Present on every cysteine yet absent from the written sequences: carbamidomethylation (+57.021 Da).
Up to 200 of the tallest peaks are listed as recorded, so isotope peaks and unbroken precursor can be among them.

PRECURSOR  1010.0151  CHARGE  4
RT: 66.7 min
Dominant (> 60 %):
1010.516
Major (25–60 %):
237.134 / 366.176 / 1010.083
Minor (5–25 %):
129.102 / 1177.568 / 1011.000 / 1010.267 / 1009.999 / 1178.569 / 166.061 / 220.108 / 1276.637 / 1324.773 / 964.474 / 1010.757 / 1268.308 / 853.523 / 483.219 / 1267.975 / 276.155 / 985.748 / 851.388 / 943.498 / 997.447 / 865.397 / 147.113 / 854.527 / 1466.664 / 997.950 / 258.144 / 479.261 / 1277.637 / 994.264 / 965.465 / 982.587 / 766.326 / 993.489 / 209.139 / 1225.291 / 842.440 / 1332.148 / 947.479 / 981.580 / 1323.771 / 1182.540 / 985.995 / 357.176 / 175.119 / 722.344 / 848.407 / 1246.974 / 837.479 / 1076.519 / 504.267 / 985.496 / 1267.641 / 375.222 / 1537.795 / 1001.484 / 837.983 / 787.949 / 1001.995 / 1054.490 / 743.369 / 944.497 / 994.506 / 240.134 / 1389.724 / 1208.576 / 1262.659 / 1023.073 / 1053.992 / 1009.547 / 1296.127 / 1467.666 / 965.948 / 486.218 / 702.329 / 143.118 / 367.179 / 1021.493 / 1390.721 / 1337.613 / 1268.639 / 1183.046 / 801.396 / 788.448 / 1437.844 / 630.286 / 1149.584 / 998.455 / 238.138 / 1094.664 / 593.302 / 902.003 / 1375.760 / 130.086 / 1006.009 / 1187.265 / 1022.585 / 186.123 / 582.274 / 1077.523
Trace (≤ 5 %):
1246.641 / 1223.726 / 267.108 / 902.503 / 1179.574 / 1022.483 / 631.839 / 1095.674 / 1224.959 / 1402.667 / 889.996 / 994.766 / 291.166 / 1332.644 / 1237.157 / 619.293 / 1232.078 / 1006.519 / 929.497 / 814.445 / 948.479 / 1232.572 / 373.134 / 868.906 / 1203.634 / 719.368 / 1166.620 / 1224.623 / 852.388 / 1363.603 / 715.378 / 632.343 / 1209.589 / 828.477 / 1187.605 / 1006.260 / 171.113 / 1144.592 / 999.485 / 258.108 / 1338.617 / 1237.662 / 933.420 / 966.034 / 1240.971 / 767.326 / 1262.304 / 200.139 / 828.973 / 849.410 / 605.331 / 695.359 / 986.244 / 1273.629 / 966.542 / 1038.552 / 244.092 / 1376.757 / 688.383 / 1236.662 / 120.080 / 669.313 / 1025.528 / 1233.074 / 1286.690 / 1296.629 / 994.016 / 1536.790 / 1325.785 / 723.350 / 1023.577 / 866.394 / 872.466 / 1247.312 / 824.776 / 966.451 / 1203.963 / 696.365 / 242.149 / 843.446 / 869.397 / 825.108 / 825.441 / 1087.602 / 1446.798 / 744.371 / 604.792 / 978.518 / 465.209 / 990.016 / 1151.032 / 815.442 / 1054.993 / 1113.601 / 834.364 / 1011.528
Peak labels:
ion	m/z
y1 +K	147.113
y2 +E	276.155
y3 +V	375.222
y4 +E	504.267
y5 +D	619.293
y6 +M[Oxidation]	766.326
y7 +V	865.397
y8 +K	993.489
y10 +SQ	1208.576
y10++	604.792
y11 +E	1337.613
y11++	669.313
y12 +E	1466.664
y15++ +GNV	868.906
y16++ +E	933.420
y18++ +GA	997.447
y19++ +L	1053.992
y21++ +EQ	1182.540
y22++ +V	1232.078
y23++ +K	1296.127
y33+++	1224.623
y34+++ +E	1267.641
b2 +VH	237.134
b3 +E	366.176
b4 +L	479.261
b4++	240.134
b5 +N	593.302
b6 +E	722.344
b7 +E	851.388
b8 +I	964.474
b9 +G	1021.493
b10 +K	1149.584
b11++ +L	631.839
b12 +L	1375.760
b12++	688.383
b13 +A	1446.798
b14++ +K	787.949
b15++ +V	837.479
b16++ +E	902.003
b17++ +Q	966.034
b23++	1236.662
b23+++	824.776
y1-H2O	129.102
y1-NH3	130.086
y2-H2O	258.144
y6-CH4SO	702.329
y7-CH4SO	801.396
y8-CH4SO	929.497
y11-CH4SO	1273.629
y12-CH4SO	1402.667
b7-NH3	834.364
b15-H2O++	828.477
a2	209.139
p-CH4SO++++	994.016
internal IG-CO	143.118
internal IG	171.113
internal GK	186.123
internal AK	200.139
internal QL	242.149
internal NE	244.092
internal EQ	258.108
internal HE	267.108
internal ELN	357.176
internal NEE	373.134
internal ELNE	486.218
b2 isotope	238.138
b3 isotope	367.179
b11++ isotope	632.343
b6 isotope	723.350
y6 isotope	767.326
b14++ isotope	788.448
b23+++ isotope	825.108
b23+++ 2nd isotope	825.441
b15-H2O++ isotope	828.973
b15++ isotope	837.983
b7 isotope	852.388
y7 isotope	866.394
b16++ isotope	902.503
b17++ isotope	966.542
p-CH4SO++++ isotope	994.264
y18++ isotope	997.950
y18++ 2nd isotope	998.455
y19++ isotope	1054.490
y19++ 2nd isotope	1054.993
y21++ isotope	1183.046
y10 isotope	1209.589
y33+++ isotope	1224.959
y33+++ 2nd isotope	1225.291
y22++ isotope	1232.572
y22++ 2nd isotope	1233.074
b23++ isotope	1237.157
b23++ 2nd isotope	1237.662
y34+++ isotope	1267.975
y34+++ 2nd isotope	1268.308
y34+++ 3rd isotope	1268.639
y23++ isotope	1296.629
y11 isotope	1338.617
b12 isotope	1376.757
y12 isotope	1467.666
Peptide call: VHELNEEIGKLLAKVEQLGAEGNVEESQKVM[Oxidation]DEVEK [high, 99%]
PTMs: oxidation on M31
Theoretical neutral mass: 4036.0311 Da
Share of listed intensity explained: 46%
Bond coverage: 31 of 35
Protein match: Putative RNA-binding protein Luc7-like 2 (LUC7L2, Q9Y383)
Protein positions: 126-161
Protein's organism: Homo sapiens
Residues whose order the peaks leave open: V1-H2, G19-A20, G22-N23, S27-Q28

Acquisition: The sample material stems from Homo sapiens. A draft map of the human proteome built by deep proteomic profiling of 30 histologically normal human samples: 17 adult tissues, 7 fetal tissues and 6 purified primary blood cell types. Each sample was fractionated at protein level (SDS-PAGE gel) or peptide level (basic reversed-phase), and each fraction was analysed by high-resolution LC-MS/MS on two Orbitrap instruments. Conditions of this sample: clinical group: histologically normal; time: fetal; material: heart; extract: basic reversed-phase peptide fractionation; method: basic reversed-phase fractionation, LTQ Orbitrap Elite; fraction: 23. Enzyme used for proteolysis: trypsin. MS/MS fragmentation: HCD.